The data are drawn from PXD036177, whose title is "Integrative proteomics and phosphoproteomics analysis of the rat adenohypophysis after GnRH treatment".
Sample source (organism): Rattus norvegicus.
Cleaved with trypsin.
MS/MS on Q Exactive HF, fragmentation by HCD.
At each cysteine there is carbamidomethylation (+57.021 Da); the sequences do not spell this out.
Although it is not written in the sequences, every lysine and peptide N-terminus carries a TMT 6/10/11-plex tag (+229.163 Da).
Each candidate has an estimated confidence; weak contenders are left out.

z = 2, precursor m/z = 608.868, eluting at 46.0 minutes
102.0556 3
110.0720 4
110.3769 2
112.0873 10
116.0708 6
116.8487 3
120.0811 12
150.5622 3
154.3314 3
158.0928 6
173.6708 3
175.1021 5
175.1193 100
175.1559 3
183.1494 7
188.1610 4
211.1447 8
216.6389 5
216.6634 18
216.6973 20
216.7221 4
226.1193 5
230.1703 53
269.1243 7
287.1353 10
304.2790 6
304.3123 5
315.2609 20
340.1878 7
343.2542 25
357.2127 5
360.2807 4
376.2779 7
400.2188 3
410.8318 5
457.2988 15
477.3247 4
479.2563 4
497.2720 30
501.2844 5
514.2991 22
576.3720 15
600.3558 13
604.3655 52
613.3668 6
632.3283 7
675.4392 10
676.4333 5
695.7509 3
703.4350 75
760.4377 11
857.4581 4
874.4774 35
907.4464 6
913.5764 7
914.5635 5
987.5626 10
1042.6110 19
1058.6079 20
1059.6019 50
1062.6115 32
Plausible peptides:
1. LNFVPLER (confidence 99%)
Modifications: only the fixed ones; Formula: C54[13C]4H94N13[15N]O14; Theoretical neutral mass: 1215.7178 Da; Backbone bonds with an ion: 6 of 7; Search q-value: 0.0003; From protein: Nardilysin (Nrdc, P47245); Protein positions: 892-899; Organism: Rattus norvegicus; Precursor neutral mass: 1215.721 Da; Order not shown by the fragments: P5-L6
Labelled peaks:
102.0556  imm E
112.0873  imm R-NH3
120.0811  imm F
158.0928  y1-NH3
175.1193  y1
183.1494  int(PL-CO)
211.1447  int(PL)
230.1703  cleaved tag
287.1353  y2-NH3
315.2609  a1
340.1878  int(PLE)
343.2542  b1
400.2188  y3-NH3
457.2988  b2
497.2720  y4-NH3
514.2991  y4
576.3720  a3
600.3558  precursor-NH3++
604.3655  b3
613.3668  y5
675.4392  a4
703.4350  b4
760.4377  y6
857.4581  y7-NH3
874.4774  y7
913.5764  b6
1042.6110  b7